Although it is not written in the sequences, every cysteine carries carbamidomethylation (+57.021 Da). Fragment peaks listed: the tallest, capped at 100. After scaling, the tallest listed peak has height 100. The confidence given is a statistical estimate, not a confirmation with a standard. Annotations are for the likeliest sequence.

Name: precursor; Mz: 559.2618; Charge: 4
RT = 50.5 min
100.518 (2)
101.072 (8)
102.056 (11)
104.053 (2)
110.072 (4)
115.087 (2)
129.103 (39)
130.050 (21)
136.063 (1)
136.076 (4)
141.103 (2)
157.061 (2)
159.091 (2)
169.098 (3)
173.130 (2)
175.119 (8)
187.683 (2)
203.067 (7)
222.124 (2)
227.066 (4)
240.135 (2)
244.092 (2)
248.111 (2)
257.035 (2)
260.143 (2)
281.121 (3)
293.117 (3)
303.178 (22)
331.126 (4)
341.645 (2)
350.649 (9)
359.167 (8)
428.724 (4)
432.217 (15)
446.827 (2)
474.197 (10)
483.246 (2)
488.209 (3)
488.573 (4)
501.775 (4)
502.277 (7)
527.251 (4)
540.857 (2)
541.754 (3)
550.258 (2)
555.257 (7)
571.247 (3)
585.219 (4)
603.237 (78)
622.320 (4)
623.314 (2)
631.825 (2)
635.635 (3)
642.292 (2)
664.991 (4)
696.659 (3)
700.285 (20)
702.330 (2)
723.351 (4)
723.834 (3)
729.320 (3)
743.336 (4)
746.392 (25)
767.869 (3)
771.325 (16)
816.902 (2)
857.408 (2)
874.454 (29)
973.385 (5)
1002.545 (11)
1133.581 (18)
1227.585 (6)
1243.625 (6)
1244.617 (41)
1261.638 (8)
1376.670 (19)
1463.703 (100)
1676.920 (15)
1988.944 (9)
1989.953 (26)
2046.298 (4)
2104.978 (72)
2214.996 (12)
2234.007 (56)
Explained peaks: 101.07 -> imm(Q); 102.06 -> a1; 104.05 -> imm(M); 130.05 -> b1; 141.10 -> internal-PA-CO; 159.09 -> imm(W); 169.10 -> internal-PA; 175.12 -> y1; 203.07 -> internal-DS; 227.07 -> b2-H2O; 244.09 -> internal-DQ; 260.14 -> internal-MK; 293.12 -> b5-H2O^2; 303.18 -> y2; 331.13 -> internal-SDQ; 341.65 -> b6-H2O^2; 350.65 -> b6^2; 359.17 -> internal-DSR; 428.72 -> y6-H2O^2; 432.22 -> y3; 474.20 -> internal-DSRD; 488.21 -> b4; 488.57 -> y11^3; 501.78 -> y7^2; 585.22 -> b5-H2O; 603.24 -> b5; 622.32 -> y9-H2O^2; 700.29 -> b6; 702.33 -> y17^3; 723.35 -> y11-H2O^2; 723.83 -> y11-NH3^2; 746.39 -> y5; 767.87 -> y12^2; 771.33 -> b7; 874.45 -> y6; 973.39 -> b9; 1002.55 -> y7; 1133.58 -> y8; 1243.63 -> y9-H2O; 1244.62 -> y9-NH3; 1261.64 -> y9; 1376.67 -> y10; 1463.70 -> y11; 1989.95 -> y16; 2104.98 -> y17; 2234.01 -> precursor
Top hit: [+42.0106]-SDSRDPASDQMKQWKEQR (very strong, 99%)
PTMs: acetylation on the N-terminus | Chemical formula: C91H144N30O34S | Precursor neutral mass: 2233.018 Da

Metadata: The specimen is from Mus musculus. FACS-sorted cells or tissue homogenised in 6 M guanidine HCl, 80% acetonitrile precipitation, HLB µElution SPE, reduction and alkylation; nano-flow LC-MS/MS on Q Exactive Plus, data-dependent acquisition, PEAKS identification. Peptides analyzed as is, no protease digest.